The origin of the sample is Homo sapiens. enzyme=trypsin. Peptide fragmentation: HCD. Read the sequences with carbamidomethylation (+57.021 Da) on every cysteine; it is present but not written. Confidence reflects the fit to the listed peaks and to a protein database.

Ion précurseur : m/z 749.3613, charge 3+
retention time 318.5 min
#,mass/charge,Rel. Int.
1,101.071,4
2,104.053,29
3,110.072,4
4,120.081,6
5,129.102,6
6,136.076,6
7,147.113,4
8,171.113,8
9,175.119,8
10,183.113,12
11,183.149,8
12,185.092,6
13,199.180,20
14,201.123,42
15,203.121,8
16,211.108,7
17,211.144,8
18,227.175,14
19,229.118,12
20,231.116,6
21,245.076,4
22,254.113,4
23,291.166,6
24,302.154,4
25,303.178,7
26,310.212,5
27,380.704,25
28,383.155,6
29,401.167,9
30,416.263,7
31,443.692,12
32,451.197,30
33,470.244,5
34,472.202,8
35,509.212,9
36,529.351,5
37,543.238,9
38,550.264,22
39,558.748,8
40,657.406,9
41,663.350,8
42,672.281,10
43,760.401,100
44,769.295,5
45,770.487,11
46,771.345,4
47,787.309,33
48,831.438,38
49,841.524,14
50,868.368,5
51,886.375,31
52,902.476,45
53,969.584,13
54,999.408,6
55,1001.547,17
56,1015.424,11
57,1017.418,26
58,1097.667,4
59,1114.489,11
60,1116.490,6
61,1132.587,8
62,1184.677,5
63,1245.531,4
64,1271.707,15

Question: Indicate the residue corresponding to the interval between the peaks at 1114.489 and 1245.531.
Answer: The difference is 131.042, which corresponds to methionine (M), residue mass 131.040.

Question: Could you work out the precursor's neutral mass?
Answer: In daltons, 2245.062, from (m/z − 1.00728) × 3.

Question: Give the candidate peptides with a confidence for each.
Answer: {"EVPSSEAAEDVMVAAPLVCSGK": "high"}

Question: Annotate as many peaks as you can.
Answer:
- immonium M, 104.053
- y1-H2O, 129.102
- y1, 147.113
- int(VA), 171.113
- int(PL-CO), 183.149
- int(PS), 185.092
- a2, 201.123
- int(VM-CO), 203.121
- b2-H2O, 211.108
- int(PL), 211.144
- b2, 229.118
- int(VM), 231.116
- int(ED), 245.076
- y3, 291.166
- int(MVA), 302.154
- int(PLV), 310.212
- y7^2, 380.704
- int(PSSE), 401.167
- y4, 451.197
- int(PLVC), 470.244
- int(PSSEA), 472.202
- int(PSSEAA), 543.238
- y5, 550.264
- y6, 663.350
- y7, 760.401
- b8, 771.345
- y8, 831.438
- y9, 902.476
- y10, 1001.547
- b10, 1015.424
- b11, 1114.489
- y11, 1132.587
- b12, 1245.531